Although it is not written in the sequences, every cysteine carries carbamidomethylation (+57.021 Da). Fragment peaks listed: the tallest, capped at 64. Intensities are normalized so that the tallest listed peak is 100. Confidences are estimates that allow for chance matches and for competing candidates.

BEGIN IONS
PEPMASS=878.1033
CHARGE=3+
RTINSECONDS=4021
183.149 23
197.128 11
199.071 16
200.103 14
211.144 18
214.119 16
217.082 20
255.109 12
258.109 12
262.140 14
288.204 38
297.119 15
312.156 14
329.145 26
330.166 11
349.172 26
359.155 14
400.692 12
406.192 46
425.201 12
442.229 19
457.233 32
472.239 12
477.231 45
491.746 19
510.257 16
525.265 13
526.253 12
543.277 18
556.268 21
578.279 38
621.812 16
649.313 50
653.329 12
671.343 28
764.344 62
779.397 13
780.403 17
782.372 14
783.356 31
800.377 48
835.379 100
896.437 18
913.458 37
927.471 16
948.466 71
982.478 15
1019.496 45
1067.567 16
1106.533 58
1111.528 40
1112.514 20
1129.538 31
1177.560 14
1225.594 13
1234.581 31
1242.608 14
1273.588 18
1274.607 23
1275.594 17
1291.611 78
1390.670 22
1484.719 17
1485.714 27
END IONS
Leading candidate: QAEITQEISEIVGGASALADATAGSDK
Probability: 0.99
Mods: none | Calculated monoisotopic mass: 2631.2875 Da | Explained intensity: 78% | Bonds covered: 23 of 26 | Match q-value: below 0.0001 | Organism: Streptomyces peucetius | Residues whose order the peaks leave open: Q1-A2, S9-E10, D26-K27
Peak identities: y2 at 262.140, y3 at 349.172, y4 at 406.192, y5 at 477.231, y6 at 578.279, y7 at 649.313, y8 at 764.344, y9 at 835.379, y10 at 948.466, y11 at 1019.496, y11++ at 510.257, y12 at 1106.533, y13 at 1177.560, y14 at 1234.581, y15 at 1291.611, y16 at 1390.670, b2 at 200.103, b3 at 329.145, b4 at 442.229, b5 at 543.277, b6 at 671.343, b7 at 800.377, b8 at 913.458, b10 at 1129.538, b11 at 1242.608, y15-H2O at 1273.588, b4-NH3 at 425.201, b5-H2O at 525.265, b5-NH3 at 526.253, b6-H2O at 653.329, b7-H2O at 782.372, b7-NH3 at 783.356, b8-NH3 at 896.437, b9-H2O at 982.478, b10-H2O at 1111.528, b10-NH3 at 1112.514, b11-NH3 at 1225.594, int(SE-H2O) at 199.071, int(VGG) at 214.119, int(SE) at 217.082, int(QE) at 258.109, int(EIS-H2O) at 312.156, int(EIS) at 330.166, int(TQE) at 359.155, int(EITQ) at 472.239

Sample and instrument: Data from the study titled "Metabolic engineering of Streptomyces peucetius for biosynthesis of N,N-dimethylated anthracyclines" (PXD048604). Material from Streptomyces peucetius subsp. caesius was analysed. Digestion was done with trypsin. Instrument = Q Exactive HF; fragmentation = HCD.